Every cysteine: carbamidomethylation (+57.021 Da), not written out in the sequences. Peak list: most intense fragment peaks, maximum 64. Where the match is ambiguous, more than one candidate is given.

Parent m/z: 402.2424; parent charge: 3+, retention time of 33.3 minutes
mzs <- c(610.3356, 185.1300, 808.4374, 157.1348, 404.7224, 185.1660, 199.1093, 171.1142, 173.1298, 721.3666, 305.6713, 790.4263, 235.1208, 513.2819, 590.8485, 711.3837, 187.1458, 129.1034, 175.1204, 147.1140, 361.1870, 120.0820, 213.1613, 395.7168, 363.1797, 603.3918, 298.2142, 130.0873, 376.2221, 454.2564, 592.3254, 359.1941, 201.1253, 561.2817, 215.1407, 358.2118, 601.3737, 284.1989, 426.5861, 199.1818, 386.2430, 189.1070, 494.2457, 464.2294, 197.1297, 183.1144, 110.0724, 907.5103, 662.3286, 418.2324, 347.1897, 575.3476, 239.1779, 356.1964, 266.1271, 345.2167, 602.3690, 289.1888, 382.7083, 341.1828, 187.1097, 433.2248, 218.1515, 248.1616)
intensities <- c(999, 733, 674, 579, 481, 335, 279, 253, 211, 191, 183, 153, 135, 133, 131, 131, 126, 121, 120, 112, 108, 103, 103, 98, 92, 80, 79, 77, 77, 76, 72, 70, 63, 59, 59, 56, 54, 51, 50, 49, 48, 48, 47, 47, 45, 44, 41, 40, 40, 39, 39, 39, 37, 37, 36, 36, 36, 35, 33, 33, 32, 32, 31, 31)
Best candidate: IALVPTPHQTK [firm, 99%]
Error: +6.5 ppm
Intensity explained: 78%
Precursor neutral mass: 1203.705 Da
Stretches of unproven order: I1-A2
Ions assigned:
110.0724: imm. H
129.1034: y1-H2O
130.0873: y1-NH3
147.1140: y1
157.1348: a2
171.1142: internal PT-CO
185.1300: b2
185.1660: internal LV-CO
197.1297: internal VP
199.1093: internal PT
213.1613: internal LV
235.1208: internal PH
248.1616: y2
266.1271: internal HQ
284.1989: internal ALV
298.2142: b3
305.6713: y5(2+)
347.1897: y6-H2O(2+)
356.1964: y6(2+)
358.2118: y3-H2O
359.1941: y3-NH3
363.1797: internal PHQ
376.2221: y3
395.7168: y7-H2O(2+)
404.7224: y7(2+)
433.2248: internal PTPH
454.2564: y8(2+)
464.2294: internal TPHQ
513.2819: y4
561.2817: internal PTPHQ
592.3254: y5-H2O
610.3356: y5
662.3286: internal PTPHQT
711.3837: y6
790.4263: y7-H2O
808.4374: y7
907.5103: y8

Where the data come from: organism=Homo sapiens. Frag. method: HCD.